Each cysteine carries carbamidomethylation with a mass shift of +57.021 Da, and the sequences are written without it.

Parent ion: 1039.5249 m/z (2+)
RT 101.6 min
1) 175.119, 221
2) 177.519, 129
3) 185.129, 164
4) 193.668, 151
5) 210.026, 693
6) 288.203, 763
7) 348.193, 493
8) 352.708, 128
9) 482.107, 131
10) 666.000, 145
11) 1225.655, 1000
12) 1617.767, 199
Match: IAYITCMPGPTDKQVDIR [0.90]
Mods: only the fixed ones | Chemical formula: C90H148N24O28S2 | Error: +0.8 ppm | Share of listed intensity explained: 67% | Backbone bonds with an ion: 6 of 17 | Protein match: Ribosomal protein L22p/L17e (LtaPh_2208300, A0A640KFR6) | Location: 199-216 | Protein's organism: Leishmania tarentolae | Precursor neutral mass: 2077.035 Da | Order not fixed by the main ion series: I1-A2, T5-M7, P8-D16
Ions assigned: y(11) 1225.655, y(2) 288.203, b(3) 348.193, y(1) 175.119, y(14) 1617.767, b(2) 185.129

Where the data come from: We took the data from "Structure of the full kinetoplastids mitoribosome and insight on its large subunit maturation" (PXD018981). The study covers Leishmania tarentolae and Trypanosoma cruzi cruzi. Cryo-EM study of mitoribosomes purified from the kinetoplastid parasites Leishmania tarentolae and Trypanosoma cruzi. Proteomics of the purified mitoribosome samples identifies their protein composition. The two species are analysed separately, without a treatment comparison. The proteins underwent trypsin digestion. The spectra were recorded on Q Exactive.